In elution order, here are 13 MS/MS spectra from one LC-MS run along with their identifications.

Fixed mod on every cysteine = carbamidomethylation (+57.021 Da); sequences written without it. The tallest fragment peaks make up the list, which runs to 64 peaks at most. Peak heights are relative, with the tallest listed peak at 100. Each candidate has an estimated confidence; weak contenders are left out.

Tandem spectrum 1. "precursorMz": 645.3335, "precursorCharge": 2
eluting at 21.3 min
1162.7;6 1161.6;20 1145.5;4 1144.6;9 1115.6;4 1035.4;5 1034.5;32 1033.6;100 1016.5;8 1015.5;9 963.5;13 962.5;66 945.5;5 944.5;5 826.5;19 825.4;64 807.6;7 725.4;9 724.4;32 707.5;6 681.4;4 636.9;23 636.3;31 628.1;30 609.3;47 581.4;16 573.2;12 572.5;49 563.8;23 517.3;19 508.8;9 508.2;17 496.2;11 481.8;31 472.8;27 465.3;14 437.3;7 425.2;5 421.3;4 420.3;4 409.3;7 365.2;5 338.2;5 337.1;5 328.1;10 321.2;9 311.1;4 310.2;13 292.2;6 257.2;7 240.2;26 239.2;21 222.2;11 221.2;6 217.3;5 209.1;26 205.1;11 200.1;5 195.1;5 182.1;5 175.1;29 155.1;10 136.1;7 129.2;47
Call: KQAHTDLSAYR
Probability: 0.99
Elemental formula: C55H88N18O18
Explained intensity: 73%
Cleavages seen: 10 of 10
Ions assigned: 136.1 [imm. Y], 175.1 [y1+], 239.2 [b2-H2O+], 240.2 [b2-NH3+], 257.2 [b2+], 310.2 [b3-H2O+], 321.2 [y2-NH3+], 328.1 [b3+], 338.2 [y2+], 409.3 [y3+], 437.3 [a4+], 465.3 [b4+], 472.8 [y8-H2O++], 481.8 [y8++], 496.2 [y4+], 517.3 [y9++], 572.5 [y10-H2O++], 581.4 [y10++], 609.3 [y5+], 636.3 [prec-H2O++], 681.4 [b6+], 707.5 [y6-NH3+], 724.4 [y6+], 725.4 [y6+ M+1], 807.6 [y7-H2O+], 825.4 [y7+], 826.5 [y7+ M+1], 944.5 [y8-H2O+], 962.5 [y8+], 963.5 [y8+ M+1], 1015.5 [y9-H2O+], 1033.6 [y9+], 1034.5 [y9+ M+1], 1115.6 [b10+], 1144.6 [y10-NH3+], 1145.5 [y10-NH3+ M+1], 1161.6 [y10+], 1162.7 [y10+ M+1]

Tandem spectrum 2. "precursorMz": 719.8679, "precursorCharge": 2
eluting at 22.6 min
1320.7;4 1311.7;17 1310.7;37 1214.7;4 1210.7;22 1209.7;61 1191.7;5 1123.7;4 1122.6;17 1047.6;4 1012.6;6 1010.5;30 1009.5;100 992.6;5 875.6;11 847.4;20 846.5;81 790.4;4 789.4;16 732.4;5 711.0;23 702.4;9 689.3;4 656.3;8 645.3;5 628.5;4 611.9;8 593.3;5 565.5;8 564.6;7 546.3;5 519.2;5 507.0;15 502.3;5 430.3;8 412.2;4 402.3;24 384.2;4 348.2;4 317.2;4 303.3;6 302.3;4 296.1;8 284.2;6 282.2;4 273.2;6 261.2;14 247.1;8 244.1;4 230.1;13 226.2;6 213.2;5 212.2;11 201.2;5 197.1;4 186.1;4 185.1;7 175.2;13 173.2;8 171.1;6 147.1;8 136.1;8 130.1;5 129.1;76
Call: KTSIYGGSNEVQR
Probability: 0.99
Elemental formula: C60H99N19O22
Explained intensity: 66%
Cleavages seen: 11 of 12
Ions assigned: 136.1 [imm. Y], 175.2 [y1+], 212.2 [b2-H2O+], 230.1 [b2+], 303.3 [y2+], 317.2 [b3+], 384.2 [y3-H2O+], 402.3 [y3+], 412.2 [b4-H2O+], 430.3 [b4+], 565.5 [a5+], 593.3 [b5+], 645.3 [y5+], 711.0 [prec-H2O++], 732.4 [y6+], 789.4 [y7+], 790.4 [y7+ M+1], 846.5 [y8+], 847.4 [y8+ M+1], 992.6 [y9-NH3+], 1009.5 [y9+], 1010.5 [y9+ M+1], 1122.6 [y10+], 1123.7 [y10+ M+1], 1191.7 [y11-H2O+], 1209.7 [y11+], 1210.7 [y11+ M+1], 1310.7 [y12+], 1311.7 [y12+ M+1]

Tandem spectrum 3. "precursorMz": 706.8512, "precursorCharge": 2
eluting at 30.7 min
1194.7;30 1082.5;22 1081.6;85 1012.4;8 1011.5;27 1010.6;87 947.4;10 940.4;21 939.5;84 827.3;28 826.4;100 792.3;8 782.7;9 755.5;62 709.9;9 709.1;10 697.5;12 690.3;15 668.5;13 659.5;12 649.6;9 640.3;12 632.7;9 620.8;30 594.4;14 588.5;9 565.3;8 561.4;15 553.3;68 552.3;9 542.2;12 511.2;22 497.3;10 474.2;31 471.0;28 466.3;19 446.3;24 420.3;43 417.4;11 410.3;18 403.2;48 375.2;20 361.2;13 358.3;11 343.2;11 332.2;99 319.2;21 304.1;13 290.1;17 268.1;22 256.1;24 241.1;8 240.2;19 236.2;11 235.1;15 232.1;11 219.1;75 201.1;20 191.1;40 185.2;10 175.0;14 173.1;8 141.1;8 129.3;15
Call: M[+15.9949]ALAALASDSPHGR
Probability: 0.99
Elemental formula: C58H97N19O20S
Explained intensity: 65%
Cleavages seen: 11 of 13
Ions assigned: 175.0 [y1+], 191.1 [a2+], 201.1 [b2-H2O+], 219.1 [b2+], 232.1 [y2+], 332.2 [b3+], 375.2 [a4+], 403.2 [b4+], 446.3 [a5+], 466.3 [y4+], 474.2 [b5+], 553.3 [y5+], 640.3 [b7-H2O+], 668.5 [y6+], 755.5 [y7+], 826.4 [y8+], 827.3 [y8+ M+1], 939.5 [y9+], 940.4 [y9+ M+1], 947.4 [b10+], 1010.6 [y10+], 1011.5 [y10+ M+1], 1081.6 [y11+], 1082.5 [y11+ M+1], 1194.7 [y12+]

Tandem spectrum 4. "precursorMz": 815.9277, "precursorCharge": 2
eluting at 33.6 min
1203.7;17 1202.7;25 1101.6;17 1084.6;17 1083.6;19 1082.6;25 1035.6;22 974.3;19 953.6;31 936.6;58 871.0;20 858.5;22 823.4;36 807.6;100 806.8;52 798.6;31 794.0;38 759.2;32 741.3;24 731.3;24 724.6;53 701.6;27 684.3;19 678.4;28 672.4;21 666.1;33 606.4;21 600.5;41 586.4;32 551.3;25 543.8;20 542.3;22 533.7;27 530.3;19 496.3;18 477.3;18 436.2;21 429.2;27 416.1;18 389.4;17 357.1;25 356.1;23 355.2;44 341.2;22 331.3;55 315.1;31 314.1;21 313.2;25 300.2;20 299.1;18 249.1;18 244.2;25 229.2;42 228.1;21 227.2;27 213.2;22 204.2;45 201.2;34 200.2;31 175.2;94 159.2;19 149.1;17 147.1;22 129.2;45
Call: LGCTFVIVGHSERR
Probability: 0.99
Elemental formula: C70H115N23O20S
Explained intensity: 26%
Cleavages seen: 7 of 13
Ions assigned: 175.2 [y1+], 313.2 [b3-H2O+ or y2-H2O+], 331.3 [y2+], 477.3 [y8++], 530.3 [y4-NH3+], 551.3 [a5+], 586.4 [b11++], 600.5 [y10++], 678.4 [b6+], 684.3 [y5+], 741.3 [y6+], 806.8 [prec-H2O++], 953.6 [y8+], 1035.6 [y9-NH3+]

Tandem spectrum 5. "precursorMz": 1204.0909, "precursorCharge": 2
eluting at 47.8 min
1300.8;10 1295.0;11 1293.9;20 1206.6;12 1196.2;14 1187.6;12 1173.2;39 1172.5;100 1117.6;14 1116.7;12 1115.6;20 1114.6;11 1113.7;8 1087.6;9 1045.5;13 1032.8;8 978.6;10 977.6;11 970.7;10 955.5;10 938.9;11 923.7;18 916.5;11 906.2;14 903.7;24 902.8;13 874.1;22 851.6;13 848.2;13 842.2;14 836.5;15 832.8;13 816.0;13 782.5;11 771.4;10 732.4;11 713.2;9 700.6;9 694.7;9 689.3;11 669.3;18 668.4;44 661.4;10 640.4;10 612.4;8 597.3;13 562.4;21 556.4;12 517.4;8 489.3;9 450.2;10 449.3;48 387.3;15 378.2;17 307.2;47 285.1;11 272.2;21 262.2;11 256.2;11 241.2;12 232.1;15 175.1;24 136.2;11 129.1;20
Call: TREPLAPYGSSSPAM[+15.9949]NAVIAACK
Probability: 0.90
Elemental formula: C102H167N29O34S2
Explained intensity: 33%
Cleavages seen: 9 of 22
Ions assigned: 129.1 [y1-H2O+], 136.2 [imm. Y], 241.2 [b2-NH3+], 307.2 [y2+], 378.2 [y3+], 387.3 [b3+], 449.3 [y4+], 450.2 [y4+ M+1], 562.4 [y5+], 597.3 [b5+], 640.4 [a6+], 661.4 [y6+], 668.4 [b6+], 669.3 [b6+ M+1], 732.4 [y7+], 874.1 [b17++], 906.2 [y18++]

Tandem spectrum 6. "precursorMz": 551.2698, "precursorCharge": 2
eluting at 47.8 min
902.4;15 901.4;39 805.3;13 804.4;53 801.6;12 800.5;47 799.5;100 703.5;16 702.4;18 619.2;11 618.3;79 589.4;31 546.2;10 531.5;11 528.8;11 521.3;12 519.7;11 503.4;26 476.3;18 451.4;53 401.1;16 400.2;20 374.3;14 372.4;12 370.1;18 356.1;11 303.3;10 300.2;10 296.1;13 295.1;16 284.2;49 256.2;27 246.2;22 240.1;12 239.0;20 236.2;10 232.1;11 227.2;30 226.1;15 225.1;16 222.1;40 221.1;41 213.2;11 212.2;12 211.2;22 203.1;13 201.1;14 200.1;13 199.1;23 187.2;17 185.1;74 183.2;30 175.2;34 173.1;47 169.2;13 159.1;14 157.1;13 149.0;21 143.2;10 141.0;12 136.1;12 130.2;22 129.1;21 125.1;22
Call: SLPWDEAQR
Probability: 0.99
Elemental formula: C48H72N14O16
Explained intensity: 40%
Cleavages seen: 7 of 8
Ions assigned: 159.1 [imm. W], 173.1 [a2+], 175.2 [y1+], 183.2 [b2-H2O+], 201.1 [b2+], 303.3 [y2+], 374.3 [y3+], 451.4 [y7++], 503.4 [y4+], 618.3 [y5+], 619.2 [y5+ M+1], 799.5 [b7+], 800.5 [b7+ M+1], 804.4 [y6+], 805.3 [y6+ M+1], 901.4 [y7+], 902.4 [y7+ M+1]

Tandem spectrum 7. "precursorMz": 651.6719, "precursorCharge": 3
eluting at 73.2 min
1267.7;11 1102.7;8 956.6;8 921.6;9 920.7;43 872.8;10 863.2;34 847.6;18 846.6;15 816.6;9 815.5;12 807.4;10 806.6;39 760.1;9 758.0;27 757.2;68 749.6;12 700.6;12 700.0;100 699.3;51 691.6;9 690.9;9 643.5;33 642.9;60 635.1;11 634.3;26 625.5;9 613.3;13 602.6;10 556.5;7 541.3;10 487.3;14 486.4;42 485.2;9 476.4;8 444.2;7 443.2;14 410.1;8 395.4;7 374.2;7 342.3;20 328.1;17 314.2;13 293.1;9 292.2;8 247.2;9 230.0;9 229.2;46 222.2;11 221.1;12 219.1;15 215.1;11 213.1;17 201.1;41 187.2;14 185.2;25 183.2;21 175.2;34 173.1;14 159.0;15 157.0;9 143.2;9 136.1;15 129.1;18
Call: LDLVDIPTDRHWSVMR
Probability: 0.99
Elemental formula: C86H137N25O25S
Explained intensity: 43%
Cleavages seen: 9 of 15
Ions assigned: 159.0 [imm. W], 175.2 [y1+], 201.1 [a2+], 229.2 [b2+], 314.2 [a3+], 342.3 [b3+], 486.4 [y7++], 556.5 [b5+], 642.9 [y10++], 699.3 [y11++], 757.2 [y12++], 806.6 [y13++], 815.5 [y6+], 863.2 [y14++], 920.7 [y15++]

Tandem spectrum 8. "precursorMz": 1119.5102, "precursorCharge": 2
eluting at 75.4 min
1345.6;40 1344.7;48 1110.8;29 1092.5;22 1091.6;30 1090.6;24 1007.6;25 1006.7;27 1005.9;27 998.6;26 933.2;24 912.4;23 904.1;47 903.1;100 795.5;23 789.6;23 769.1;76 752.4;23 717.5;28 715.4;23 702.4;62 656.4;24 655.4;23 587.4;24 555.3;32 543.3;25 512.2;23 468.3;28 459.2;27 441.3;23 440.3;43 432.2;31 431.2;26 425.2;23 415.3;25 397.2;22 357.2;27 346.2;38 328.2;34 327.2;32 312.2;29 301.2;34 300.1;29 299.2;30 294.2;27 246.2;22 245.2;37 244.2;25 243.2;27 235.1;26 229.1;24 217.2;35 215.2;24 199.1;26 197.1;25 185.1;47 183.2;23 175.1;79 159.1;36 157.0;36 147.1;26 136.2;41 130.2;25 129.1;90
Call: FPTLQDPPSDDICYATQNR
Probability: 0.90
Elemental formula: C96H144N26O34S
Explained intensity: 28%
Cleavages seen: 8 of 18
Ions assigned: 136.2 [imm. Y], 157.0 [y1-H2O+], 175.1 [y1+], 217.2 [a2+], 245.2 [b2+], 328.2 [b3-H2O+], 346.2 [b3+], 431.2 [a4+], 459.2 [b4+], 587.4 [b5+], 702.4 [b6+], 752.4 [y6+], 769.1 [y13++], 912.4 [y7+], 1110.8 [prec-H2O++]

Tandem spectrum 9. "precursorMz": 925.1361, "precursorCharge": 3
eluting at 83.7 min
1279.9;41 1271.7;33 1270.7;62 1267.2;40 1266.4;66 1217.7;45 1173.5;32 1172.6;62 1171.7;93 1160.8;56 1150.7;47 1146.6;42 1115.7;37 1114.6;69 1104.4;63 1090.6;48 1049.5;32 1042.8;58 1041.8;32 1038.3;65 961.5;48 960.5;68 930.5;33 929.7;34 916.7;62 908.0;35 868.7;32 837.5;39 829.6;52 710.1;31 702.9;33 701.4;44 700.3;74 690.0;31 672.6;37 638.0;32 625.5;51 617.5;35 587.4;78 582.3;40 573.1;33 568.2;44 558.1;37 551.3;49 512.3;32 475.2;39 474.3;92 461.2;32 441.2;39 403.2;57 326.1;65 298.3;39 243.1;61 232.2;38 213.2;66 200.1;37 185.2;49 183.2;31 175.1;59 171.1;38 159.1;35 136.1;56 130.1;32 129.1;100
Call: AGNPDIMSGVHPDLVVGPSTEIIAGNGR
Probability: 0.99
Elemental formula: C118H193N35O40S
Explained intensity: 45%
Cleavages seen: 17 of 27
Ions assigned: 129.1 [b2+], 175.1 [y1+], 232.2 [y2+], 243.1 [b3+], 403.2 [y4+], 474.3 [y5+], 475.2 [y5+ M+1], 587.4 [y6+], 700.3 [y7+], 701.4 [y7+ M+1], 702.9 [b14++], 829.6 [y8+], 916.7 [y18++], 930.5 [y9+], 1038.3 [y21++], 1114.6 [y11+], 1115.7 [y11+ M+1], 1150.7 [b23++], 1171.7 [y12+], 1172.6 [y12+ M+1], 1217.7 [y24++], 1266.4 [y25++], 1270.7 [y13+]

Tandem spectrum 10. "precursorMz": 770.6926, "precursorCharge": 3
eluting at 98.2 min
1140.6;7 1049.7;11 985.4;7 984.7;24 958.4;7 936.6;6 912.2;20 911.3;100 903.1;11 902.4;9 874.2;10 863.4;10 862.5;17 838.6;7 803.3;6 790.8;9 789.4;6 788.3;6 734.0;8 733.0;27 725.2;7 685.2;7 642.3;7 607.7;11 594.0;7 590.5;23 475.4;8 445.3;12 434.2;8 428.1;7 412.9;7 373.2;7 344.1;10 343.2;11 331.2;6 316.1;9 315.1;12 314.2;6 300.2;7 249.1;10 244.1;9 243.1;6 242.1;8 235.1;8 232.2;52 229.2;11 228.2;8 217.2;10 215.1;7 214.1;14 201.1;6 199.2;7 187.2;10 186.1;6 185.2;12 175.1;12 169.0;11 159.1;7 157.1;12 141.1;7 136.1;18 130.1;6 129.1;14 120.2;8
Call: GGVEFPGSDAVDVLFDRDSDGR
Probability: 0.90
Elemental formula: C98H148N28O37
Explained intensity: 43%
Cleavages seen: 9 of 21
Ions assigned: 120.2 [imm. F], 157.1 [y1-H2O+], 175.1 [y1+], 214.1 [b3+], 232.2 [y2+], 315.1 [a4+], 343.2 [b4+], 434.2 [y4+], 590.5 [y10++], 733.0 [y13++ or y20+++], 790.8 [y14++], 862.5 [y16++], 911.3 [y17++], 984.7 [y18++]

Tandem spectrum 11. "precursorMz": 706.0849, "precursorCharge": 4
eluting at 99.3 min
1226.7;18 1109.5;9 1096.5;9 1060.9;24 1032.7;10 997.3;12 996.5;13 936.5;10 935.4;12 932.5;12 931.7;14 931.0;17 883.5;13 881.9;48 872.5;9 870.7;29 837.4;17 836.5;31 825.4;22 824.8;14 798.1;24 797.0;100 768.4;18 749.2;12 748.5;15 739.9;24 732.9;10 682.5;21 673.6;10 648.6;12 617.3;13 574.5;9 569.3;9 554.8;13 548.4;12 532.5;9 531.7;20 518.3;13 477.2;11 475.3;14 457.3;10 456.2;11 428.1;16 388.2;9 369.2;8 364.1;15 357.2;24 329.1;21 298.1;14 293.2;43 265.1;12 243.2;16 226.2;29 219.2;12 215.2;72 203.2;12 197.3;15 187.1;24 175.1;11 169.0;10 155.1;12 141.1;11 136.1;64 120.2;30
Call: LTDFMVEFVFPAEAEYHAYREEK
Probability: 0.99
Elemental formula: C131H185N29O39S
Explained intensity: 37%
Cleavages seen: 8 of 22
Ions assigned: 120.2 [imm. F], 136.1 [imm. Y], 187.1 [a2+], 203.2 [y3++], 215.2 [b2+], 388.2 [y3-NH3+], 477.2 [b4+], 531.7 [y13+++], 548.4 [y8++], 748.5 [y12++], 797.0 [y13++], 836.5 [b7+], 837.4 [b7+ M+1], 870.7 [y14++]

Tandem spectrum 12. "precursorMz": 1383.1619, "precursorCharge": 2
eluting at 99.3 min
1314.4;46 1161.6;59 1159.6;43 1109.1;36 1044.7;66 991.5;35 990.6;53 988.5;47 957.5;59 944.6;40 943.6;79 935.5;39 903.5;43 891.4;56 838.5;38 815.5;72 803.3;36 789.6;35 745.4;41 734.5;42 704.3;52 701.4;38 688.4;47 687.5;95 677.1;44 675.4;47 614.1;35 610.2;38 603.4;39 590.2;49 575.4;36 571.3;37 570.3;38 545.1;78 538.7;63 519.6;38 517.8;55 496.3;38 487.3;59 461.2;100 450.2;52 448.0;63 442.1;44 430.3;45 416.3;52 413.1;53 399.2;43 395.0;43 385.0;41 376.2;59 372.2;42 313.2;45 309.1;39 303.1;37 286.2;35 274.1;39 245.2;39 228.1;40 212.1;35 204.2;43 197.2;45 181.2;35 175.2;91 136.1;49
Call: VPFFDAGSVISTDGVDGIHFTEANNR
Probability: 0.90
Elemental formula: C122H181N33O41
Explained intensity: 10%
Cleavages seen: 6 of 25
Ions assigned: 175.2 [y1+], 197.2 [b2+], 603.4 [y5+], 704.3 [y6+], 734.5 [b7+], 988.5 [y8+]

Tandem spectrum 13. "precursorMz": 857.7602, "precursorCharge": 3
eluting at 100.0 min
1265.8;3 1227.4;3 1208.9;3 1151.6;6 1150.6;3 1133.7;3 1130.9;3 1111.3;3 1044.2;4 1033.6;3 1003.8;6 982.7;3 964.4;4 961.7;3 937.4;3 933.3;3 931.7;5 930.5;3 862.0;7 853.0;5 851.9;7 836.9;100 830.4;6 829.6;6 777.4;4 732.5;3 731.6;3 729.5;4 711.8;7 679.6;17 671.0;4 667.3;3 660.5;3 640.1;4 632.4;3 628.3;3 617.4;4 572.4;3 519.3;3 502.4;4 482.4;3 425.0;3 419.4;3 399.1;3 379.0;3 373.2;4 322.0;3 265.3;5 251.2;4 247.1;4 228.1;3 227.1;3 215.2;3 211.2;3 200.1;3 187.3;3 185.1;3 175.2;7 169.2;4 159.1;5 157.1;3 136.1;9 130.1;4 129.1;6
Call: RTDRLPM[+15.9949]SAYVDWDAFETLLR
Probability: 0.99
Elemental formula: C114H175N31O35S
Explained intensity: 12%
Cleavages seen: 5 of 20
Ions assigned: 129.1 [a1+], 136.1 [imm. Y], 159.1 [imm. W], 175.2 [y1+], 373.2 [b3+], 502.4 [y4+], 862.0 [b14++], 1150.6 [y9+]

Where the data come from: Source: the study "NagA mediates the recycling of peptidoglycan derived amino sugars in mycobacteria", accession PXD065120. The sample originates from Mycolicibacterium smegmatis. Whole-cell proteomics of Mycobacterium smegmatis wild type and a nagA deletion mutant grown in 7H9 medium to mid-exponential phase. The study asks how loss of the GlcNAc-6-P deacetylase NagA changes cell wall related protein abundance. Recorded for this sample: material: whole cells; medium: Middlebrook 7H9; time: mid-exponential phase (OD600 0.8); genotype: wild type. For digestion, trypsin was used. Instrument | Orbitrap Fusion. Expect fragment mass errors of up to 0.5 m/z.